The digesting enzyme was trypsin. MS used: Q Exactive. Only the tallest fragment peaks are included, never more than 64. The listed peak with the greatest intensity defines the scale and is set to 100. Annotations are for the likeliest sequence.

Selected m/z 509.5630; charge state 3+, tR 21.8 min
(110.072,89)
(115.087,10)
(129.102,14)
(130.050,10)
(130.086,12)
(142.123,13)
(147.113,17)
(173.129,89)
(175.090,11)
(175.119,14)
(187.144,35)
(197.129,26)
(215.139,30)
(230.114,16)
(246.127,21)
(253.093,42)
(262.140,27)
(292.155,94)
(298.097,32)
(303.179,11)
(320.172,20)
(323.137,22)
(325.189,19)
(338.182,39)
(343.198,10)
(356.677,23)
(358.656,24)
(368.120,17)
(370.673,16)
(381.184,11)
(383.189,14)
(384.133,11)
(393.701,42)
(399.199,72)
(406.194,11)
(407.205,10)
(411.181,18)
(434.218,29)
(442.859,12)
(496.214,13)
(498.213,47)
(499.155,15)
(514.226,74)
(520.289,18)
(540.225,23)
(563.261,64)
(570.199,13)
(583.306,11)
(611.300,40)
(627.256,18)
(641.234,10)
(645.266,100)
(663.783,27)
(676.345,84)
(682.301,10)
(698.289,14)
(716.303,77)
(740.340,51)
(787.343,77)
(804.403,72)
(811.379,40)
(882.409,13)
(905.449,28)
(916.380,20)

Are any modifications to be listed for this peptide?
Yes. On the peptide: carbamidomethylation on C4.

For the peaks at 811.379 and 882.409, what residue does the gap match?
gap=71.030; residue=alanine (A); residue mass=71.037

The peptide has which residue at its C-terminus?
Lysine [K].

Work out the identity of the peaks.
147.11  y1 +K
262.14  y2 +D
399.20  y3 +H
514.23  y4 +D
645.27  y5 +M
323.14  y5^2
716.30  y6 +A
358.66  y6^2
787.34  y7 +A
916.38  y8 +E
663.78  y11^2 +HC[Carbamidomethyl]L
442.86  y11^3
338.18  b3 +SIH
498.21  b4 +C[Carbamidomethyl]
611.30  b5 +L
740.34  b6 +E
370.67  b6^2
811.38  b7 +A
406.19  b7^2
882.41  b8 +A
129.10  y1-H2O
130.09  y1-NH3
381.18  y3-H2O
496.21  y4-H2O
627.26  y5-H2O
698.29  y6-H2O
320.17  b3-H2O
173.13  a2
583.31  a5
253.09  int(DH)
298.10  int(HC[Carbamidomethyl])
368.12  int(DHD)
384.13  int(MDH)
411.18  int(IHC[Carbamidomethyl])
499.16  int(MDHD)
540.23  int(HC[Carbamidomethyl]LE)
110.07  imm. H

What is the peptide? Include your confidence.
{"SIHC[Carbamidomethyl]LEAAMDHDK": "99%"}
Likely co-fragmented peptide: LTQIEMQR (2+), giving y1 175.12, b2 215.14, y2 303.18, b3 343.20, y3 434.22, y4 563.26, y5 676.35, y6 804.40, y7 905.45